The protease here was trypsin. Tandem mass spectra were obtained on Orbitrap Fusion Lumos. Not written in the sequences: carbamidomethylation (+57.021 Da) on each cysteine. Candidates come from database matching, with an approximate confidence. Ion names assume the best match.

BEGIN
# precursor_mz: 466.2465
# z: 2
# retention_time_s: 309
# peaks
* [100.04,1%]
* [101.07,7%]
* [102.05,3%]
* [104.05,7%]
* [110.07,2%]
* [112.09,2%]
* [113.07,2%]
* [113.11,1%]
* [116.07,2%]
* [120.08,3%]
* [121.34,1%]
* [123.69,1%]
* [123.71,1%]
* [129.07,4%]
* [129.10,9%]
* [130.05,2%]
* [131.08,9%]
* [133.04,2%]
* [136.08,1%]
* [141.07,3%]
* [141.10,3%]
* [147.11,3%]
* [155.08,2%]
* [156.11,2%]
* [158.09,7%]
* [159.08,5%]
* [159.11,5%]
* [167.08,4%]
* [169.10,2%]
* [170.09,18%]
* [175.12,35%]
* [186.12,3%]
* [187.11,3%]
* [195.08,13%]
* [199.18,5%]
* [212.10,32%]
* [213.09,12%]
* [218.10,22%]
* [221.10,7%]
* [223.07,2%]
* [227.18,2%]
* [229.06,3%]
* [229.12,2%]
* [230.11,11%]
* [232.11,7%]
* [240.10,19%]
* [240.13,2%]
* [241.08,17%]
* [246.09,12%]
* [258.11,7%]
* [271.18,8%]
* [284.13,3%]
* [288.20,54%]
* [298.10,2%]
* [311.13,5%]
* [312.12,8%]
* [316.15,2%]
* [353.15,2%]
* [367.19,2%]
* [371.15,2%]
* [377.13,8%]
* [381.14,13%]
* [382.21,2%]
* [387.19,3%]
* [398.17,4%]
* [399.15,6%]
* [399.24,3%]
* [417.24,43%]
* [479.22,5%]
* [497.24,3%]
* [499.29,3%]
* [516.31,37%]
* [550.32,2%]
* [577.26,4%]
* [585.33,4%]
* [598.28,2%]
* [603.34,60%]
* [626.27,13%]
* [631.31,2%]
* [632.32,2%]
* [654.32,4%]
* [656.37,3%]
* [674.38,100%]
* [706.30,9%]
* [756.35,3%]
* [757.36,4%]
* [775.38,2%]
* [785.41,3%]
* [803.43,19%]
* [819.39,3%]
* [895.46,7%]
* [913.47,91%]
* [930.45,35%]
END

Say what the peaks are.
101.07: a1, 102.05: imm(E), 112.09: imm(R-17), 131.08: internal-AS-28, 141.07: internal-AS-18, 158.09: y1-17, 159.08: internal-AS, 159.11: internal-SV-28, 169.10: internal-SV-18, 175.12: y1, 187.11: internal-SV, 229.12: internal-VE, 230.11: a2, 240.10: b2-18, 241.08: b2-17, 258.11: b2, 271.18: y2-17, 288.20: y2, 311.13: b3-18, 312.12: b3-17, 316.15: internal-SVE, 398.17: b4-18, 399.15: b4-17, 399.24: y3-18, 417.24: y3, 497.24: b5-18, 499.29: y4-17, 516.31: y4, 585.33: y5-18, 603.34: y5, 626.27: b6-18, 656.37: y6-18, 674.38: y6, 785.41: y7-18, 803.43: y7

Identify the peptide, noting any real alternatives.
1. QEASVELR, 0.99

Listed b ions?
b2.